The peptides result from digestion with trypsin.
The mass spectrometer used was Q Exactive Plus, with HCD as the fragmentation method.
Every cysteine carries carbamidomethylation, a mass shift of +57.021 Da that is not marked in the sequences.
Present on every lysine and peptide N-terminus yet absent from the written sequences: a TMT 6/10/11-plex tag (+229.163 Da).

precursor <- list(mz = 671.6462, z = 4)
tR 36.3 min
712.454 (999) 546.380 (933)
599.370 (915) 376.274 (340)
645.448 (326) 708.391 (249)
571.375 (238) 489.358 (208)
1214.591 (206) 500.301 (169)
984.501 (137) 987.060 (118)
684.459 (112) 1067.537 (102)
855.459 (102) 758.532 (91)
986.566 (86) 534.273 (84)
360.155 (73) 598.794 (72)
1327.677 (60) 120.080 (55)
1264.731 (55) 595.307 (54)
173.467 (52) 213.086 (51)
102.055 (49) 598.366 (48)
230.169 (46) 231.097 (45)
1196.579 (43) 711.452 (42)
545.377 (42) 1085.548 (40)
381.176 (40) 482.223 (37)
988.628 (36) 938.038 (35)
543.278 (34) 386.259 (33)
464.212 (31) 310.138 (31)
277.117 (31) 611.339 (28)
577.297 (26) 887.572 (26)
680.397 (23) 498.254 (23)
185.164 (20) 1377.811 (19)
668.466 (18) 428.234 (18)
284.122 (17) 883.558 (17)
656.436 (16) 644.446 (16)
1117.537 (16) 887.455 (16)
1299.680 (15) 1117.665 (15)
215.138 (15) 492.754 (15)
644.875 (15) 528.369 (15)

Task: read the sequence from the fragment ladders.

The neutral mass of the precursor (m/z 671.6462, 4+) is 2682.556 Da.

Here is the y series, read from the C-terminus and starting from water plus a proton (19.018):
y1 376.274: +357.256 = K(+229.16)
y2 489.358: +113.084 = L/I
y3 546.380: +57.022 = G
y4 645.448: +99.068 = V
y5 758.532: +113.084 = L/I
y6 887.572: +129.040 = E
y7 988.628: +101.056 = T
y8 1117.665: +129.037 = E
y9 1264.731: +147.066 = F
y10 1377.811: +113.080 = L/I
From the last y ion to the whole peptide (MH+): 1305.75 = an unassigned stretch

b ions, from the N-terminus, starting at a proton (1.007):
b 386.259: +385.252 = possibly R, or G + V, after taking off the terminal +229.16 (order not shown)
b 500.301: +114.042 = a mass that would fit N, or G + G
b 599.370: +99.069 = V
b 712.454: +113.084 = L/I

b 712.454 plus y 1377.811 differs from the neutral mass plus two protons by 594.31 = an unassigned stretch

These singly charged ions give only part of the sequence: <gap 385.252><gap 114.042>VL<gap 594.31>LFETELVGLK. Mass does not tell L from I, so L stands for either.

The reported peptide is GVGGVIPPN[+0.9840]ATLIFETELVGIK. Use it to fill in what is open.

385.252 Da is [+229.1629]-GV, whose residues add up to 385.253.
114.042 Da is GG, whose residues add up to 114.043.
594.31 Da is PPN[+0.9840]ATL, whose residues add up to 594.301.
Its calculated mass is 2682.561 Da, and the precursor gives 2682.556.

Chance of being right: 0.90
Peak labels: 712.45 b6, 546.38 y3, 599.37 b5, 376.27 y1, 645.45 y4, 571.38 a5, 489.36 y2, 500.30 b4, 987.06 y16++ isotope, 684.46 a6, 758.53 y5, 986.57 y16++, 120.08 F immonium, 1264.73 y9, 595.31 int. PPN[+0.9840]ATL, 213.09 int. PN[+0.9840], 102.06 E immonium, 230.17 whole tag, 231.10 int. ET, 381.18 int. PPN[+0.9840]A, 482.22 int. PPN[+0.9840]AT, 988.63 y7, 938.04 y15++, 386.26 b2, 310.14 int. PPN[+0.9840], 277.12 int. FE, 611.34 int. PN[+0.9840]ATLI, 887.57 y6, 498.25 int. PN[+0.9840]ATL, 1377.81 y10, 284.12 int. PN[+0.9840]A, 1117.67 y8, 215.14 int. TL, 528.37 y3-H2O